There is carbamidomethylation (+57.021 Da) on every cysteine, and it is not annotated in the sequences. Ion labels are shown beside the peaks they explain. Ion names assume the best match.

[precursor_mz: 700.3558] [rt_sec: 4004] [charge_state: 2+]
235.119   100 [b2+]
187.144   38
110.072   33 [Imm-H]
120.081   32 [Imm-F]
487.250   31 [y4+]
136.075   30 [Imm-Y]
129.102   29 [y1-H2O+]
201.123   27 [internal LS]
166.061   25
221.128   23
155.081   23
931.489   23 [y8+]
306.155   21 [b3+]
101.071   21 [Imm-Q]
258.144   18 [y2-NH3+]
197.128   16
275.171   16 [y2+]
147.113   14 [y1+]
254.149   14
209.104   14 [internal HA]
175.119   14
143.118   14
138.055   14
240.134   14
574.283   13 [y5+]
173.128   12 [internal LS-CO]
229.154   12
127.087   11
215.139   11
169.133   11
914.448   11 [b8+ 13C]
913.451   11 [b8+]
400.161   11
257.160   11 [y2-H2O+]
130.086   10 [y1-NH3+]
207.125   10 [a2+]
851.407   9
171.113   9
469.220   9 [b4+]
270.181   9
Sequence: PHAYPFLSPDQK
ID confidence: firm
Alternatives: none close
Modified residues: none
Elemental formula: C66H94N16O18
Monoisotopic mass: 1398.6932 Da
Precursor mass error: +2.7 ppm
Matched intensity: 64%
Bonds covered: 7 of 11
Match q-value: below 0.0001
Protein: Fructose-bisphosphate aldolase (aldoab, Q6P043)
Species: Danio rerio
Precursor neutral mass: 1398.697 Da
Residues whose order the peaks leave open: P1-H2, P5-L7, P9-D10

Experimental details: This sample is of Danio rerio origin. The sample: material: whole larvae; time: 6 days post fertilization. Protease used: trypsin. Tandem mass spectra were obtained on Q Exactive.